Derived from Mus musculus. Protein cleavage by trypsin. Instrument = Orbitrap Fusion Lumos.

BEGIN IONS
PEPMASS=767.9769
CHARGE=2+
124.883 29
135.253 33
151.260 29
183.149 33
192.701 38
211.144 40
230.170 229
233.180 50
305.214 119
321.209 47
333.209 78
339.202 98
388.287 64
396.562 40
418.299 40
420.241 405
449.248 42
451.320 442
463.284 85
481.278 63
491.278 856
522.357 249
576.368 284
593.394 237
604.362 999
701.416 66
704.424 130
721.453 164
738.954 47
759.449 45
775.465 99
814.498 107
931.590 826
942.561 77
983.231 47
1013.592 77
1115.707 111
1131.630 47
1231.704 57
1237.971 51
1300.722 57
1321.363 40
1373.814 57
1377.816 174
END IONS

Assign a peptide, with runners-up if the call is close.
(+304.21)-DAIPIQAAK(+304.21), 0.99

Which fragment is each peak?
183.149 → IP-CO internal
211.144 → IP internal
305.214 → cleaved tag
339.202 → PIQ internal
420.241 → b1
451.320 → y1
463.284 → a2
481.278 → PIQAA internal
491.278 → b2
522.357 → y2
576.368 → a3
593.394 → y3
604.362 → b3
701.416 → b4
704.424 → y4-NH3
721.453 → y4
814.498 → b5
931.590 → y6
942.561 → b6
1013.592 → b7
1115.707 → y8

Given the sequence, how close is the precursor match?
The calculated m/z is 767.9761, so the error is +1.1 ppm.

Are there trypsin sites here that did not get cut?
No, none.